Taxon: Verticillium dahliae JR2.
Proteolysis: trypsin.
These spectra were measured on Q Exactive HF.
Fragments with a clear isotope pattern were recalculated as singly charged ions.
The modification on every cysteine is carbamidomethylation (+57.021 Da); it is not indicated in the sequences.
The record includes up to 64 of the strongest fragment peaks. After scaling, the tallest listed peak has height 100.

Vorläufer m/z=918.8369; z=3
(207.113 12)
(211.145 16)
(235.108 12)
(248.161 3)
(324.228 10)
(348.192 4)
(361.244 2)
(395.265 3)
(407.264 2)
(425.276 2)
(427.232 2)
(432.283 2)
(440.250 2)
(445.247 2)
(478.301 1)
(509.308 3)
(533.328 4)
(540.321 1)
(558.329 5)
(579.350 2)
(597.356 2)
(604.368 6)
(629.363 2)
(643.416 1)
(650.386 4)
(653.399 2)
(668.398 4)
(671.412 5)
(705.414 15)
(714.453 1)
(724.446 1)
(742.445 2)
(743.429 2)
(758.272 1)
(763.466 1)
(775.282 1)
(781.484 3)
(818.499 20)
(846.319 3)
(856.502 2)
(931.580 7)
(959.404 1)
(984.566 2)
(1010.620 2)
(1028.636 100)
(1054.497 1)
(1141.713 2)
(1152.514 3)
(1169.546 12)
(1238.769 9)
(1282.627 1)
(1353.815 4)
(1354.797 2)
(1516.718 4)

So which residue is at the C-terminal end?
The residue is lysine (K).

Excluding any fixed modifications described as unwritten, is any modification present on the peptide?
No, none to report.

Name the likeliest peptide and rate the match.
  SFLPLLANSNNTEDPIPLLTATALTK - confident, 99%

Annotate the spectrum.
y2 = 248.161 | y3 = 361.244 | y4 = 432.283 | y5 = 533.328 | y6 = 604.368 | y7 = 705.414 | y8 = 818.499 | y9 = 931.580 | y10 = 1028.636 | y11 = 1141.713 | y12 = 1238.769 | y13 = 1353.815 | b2 = 235.108 | b3 = 348.192 | b4 = 445.247 | b5 = 558.329 | b6 = 671.412 | b7 = 742.445 | b8 = 856.502 | b14 = 1516.718 | y10-H2O = 1010.620 | y13-H2O(2+) = 668.398 | b4-H2O = 427.232 | b5-H2O = 540.321 | b6-H2O = 653.399 | b7-H2O = 724.446 | a2 = 207.113 | a6 = 643.416 | a7 = 714.453 | int LP = 211.145 | int LPL = 324.228 | int PLLA = 395.265 | int PLLT = 425.276 | int PLLAN = 509.308 | int PLLTAT = 597.356

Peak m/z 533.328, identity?
m/z 533.328, ion y5, the last 5 residues (TALTK), charge 1+.

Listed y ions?
y2, y3, y4, y5, y6, y7, y8, y9, y10, y11, y12 and y13.

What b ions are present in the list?
b2, b3, b4, b5, b6, b7, b8 and b14.

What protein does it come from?
V-type proton ATPase subunit H (BJF96_g2283, A0AA45APH3), residues 117 to 142; number of other genes with the same peptide: 1.